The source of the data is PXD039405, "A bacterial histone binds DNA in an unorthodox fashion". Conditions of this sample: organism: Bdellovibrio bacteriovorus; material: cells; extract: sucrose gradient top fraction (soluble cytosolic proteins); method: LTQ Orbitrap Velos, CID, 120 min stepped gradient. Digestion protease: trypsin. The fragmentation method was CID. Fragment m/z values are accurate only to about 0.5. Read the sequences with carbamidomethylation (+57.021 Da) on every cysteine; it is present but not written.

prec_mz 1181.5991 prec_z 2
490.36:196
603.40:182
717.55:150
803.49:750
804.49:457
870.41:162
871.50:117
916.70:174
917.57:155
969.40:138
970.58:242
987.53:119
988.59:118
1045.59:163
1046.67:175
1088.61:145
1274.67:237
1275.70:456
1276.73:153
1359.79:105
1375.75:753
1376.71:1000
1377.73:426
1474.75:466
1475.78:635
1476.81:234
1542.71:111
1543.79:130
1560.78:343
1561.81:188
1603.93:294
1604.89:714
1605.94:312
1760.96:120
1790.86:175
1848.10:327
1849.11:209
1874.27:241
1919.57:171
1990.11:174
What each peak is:
490.36 → y4
603.40 → y5 +L
803.49 → y7 +SL
916.70 → y8 +I
1045.59 → y9 +E
1274.67 → y11 +ND
1375.75 → y12 +T
1474.75 → y13 +V
1603.93 → y14 +E
987.53 → b9
1088.61 → b10 +T
870.41 → b8-H2O
969.40 → b9-H2O
1542.71 → b14-NH3
804.49 → y7 isotope
871.50 → b8-H2O isotope
1543.79 → b14-NH3 isotope
Possible identities:
  TETLAGWEVTNDEISLLDTVR | strong
Formula: C102H164N26O38 | Bonds covered: 9 of 20 | Protein: NAD-dependent malic enzyme (maeA, Q6MJE4) | Protein positions: 359-379 | Taxon: Bdellovibrio bacteriovorus | Precursor neutral mass: 2361.184 Da | Order not shown by the fragments: T1-W7, N11-D12, S15-L16, D18-R21